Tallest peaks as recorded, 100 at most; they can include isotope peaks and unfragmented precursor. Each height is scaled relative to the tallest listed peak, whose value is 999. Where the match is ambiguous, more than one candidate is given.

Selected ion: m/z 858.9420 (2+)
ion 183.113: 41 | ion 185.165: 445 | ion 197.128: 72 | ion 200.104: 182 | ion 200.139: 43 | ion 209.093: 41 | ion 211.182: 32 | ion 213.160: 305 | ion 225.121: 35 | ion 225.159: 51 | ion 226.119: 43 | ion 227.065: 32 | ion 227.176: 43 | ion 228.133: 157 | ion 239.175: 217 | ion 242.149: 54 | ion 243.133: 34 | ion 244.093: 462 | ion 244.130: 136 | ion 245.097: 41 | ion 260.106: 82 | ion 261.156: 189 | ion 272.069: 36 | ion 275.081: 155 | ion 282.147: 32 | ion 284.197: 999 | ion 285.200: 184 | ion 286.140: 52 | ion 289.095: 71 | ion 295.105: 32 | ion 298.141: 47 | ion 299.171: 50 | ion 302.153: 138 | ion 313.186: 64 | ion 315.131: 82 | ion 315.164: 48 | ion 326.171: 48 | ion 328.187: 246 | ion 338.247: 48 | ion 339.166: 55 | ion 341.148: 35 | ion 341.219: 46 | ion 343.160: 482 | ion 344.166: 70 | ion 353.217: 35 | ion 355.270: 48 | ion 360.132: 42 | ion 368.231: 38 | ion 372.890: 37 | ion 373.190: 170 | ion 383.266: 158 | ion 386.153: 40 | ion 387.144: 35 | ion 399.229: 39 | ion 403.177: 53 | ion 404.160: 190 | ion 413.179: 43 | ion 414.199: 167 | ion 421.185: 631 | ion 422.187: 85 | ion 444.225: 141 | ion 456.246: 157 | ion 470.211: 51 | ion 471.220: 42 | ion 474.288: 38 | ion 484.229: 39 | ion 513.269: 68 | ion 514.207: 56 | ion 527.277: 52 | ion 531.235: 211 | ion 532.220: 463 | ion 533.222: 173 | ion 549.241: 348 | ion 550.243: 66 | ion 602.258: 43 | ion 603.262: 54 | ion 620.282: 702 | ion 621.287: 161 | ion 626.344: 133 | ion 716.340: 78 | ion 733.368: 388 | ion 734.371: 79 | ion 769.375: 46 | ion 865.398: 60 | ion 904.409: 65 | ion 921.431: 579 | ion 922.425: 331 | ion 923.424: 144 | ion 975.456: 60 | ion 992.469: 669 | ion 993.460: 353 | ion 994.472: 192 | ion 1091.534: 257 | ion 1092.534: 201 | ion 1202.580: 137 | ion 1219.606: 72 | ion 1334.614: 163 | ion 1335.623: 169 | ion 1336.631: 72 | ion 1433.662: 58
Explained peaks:
mz,ion
185.17,int VL-CO
200.10,int AQ
200.14,int QV-CO
213.16,int VL
228.13,int QV
244.09,int DQ
244.13,y2-NH3
245.10,int DQ+i
260.11,int AGM
261.16,y2
275.08,int C[Carbamidomethyl]N
284.20,b3
285.20,b3+i
289.10,int QC[Carbamidomethyl]
299.17,int QVA
302.15,int GML
313.19,int LAQ
328.19,int LVD
343.16,int VDQ
344.17,int VDQ+i
355.27,a4
360.13,int AQC[Carbamidomethyl]
373.19,int AGML
383.27,b4
403.18,y3-H2O
404.16,y3-NH3
414.20,int DQVA
421.19,y3
422.19,y3+i
444.23,int MLAQ
456.25,int LVDQ
531.24,y4-H2O
532.22,y4-NH3
533.22,y4-NH3+i
549.24,y4
550.24,y4+i
603.26,y5-NH3
620.28,y5
621.29,y5+i
626.34,b6
716.34,y6-NH3
733.37,y6
734.37,y6+i
904.41,y8-NH3
921.43,y8
975.46,y9-NH3
992.47,y9
1091.53,y10
1092.53,y10+i
1202.58,y11-NH3
1219.61,y11
1334.61,y12
1335.62,y12+i
1336.63,y12+2i
1433.66,y13
Putative peptide: AVLVDQVAGMLAQC[Carbamidomethyl]NK
Confidence: secure
Chemical formula: C72H125N21O23S2; Precursor mass error: -0.2 ppm; Share of listed intensity explained: 79%; Cleavages seen: 11 of 15; Protein match: Uncharacterized protein (LMXM_03_0880, E9AJX2); Protein positions: 447-462; Taxon: Leishmania mexicana; Neutral mass: 1715.869 Da

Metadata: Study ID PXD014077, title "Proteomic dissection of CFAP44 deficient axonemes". The sample comes from Leishmania mexicana MHOM/GT/2001/U1103. Sample details: strain: MHOM/GT/2001/U1103 Cas9 T7; material: flagellar skeletons (axonemes) of promastigotes; genotype: parental (Cas9 T7); extract: detergent- and salt-insoluble flagellar skeleton fraction. The enzyme used for digestion was trypsin. Acquisition: HCD on Q Exactive.